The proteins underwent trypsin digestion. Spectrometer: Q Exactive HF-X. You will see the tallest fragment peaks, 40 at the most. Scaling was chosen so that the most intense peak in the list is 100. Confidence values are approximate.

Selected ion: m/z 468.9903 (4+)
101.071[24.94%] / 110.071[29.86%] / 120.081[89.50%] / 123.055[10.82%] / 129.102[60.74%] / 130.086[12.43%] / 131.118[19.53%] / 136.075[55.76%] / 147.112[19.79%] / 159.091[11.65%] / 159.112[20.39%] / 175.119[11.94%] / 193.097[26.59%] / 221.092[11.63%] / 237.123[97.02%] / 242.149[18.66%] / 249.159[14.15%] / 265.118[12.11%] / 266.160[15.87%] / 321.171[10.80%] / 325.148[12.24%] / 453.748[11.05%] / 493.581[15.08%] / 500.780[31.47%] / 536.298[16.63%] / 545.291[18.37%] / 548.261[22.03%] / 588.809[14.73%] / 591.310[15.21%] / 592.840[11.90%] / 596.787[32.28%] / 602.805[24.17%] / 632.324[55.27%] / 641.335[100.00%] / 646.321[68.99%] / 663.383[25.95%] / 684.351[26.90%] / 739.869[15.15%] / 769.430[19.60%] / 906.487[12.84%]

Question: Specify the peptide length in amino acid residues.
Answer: Number of residues: 15.

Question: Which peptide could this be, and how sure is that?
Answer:
#1 TYLQWFQHKPGQSPR (almost certain, 99%)

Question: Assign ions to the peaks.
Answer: y1 175.12 | y6 641.34 | y6++ 321.17 | y7 769.43 | y8 906.49 | y8++ 453.75 | y10++ 591.31 | y11++ 684.35 | b2 265.12 | y12-NH3++ 739.87 | a2 237.12 | internal-LQ 242.15 | internal-HK 266.16 | immonium Q 101.07 | immonium H 110.07 | immonium F 120.08 | immonium Y 136.08 | immonium W 159.09

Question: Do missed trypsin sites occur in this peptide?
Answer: None present.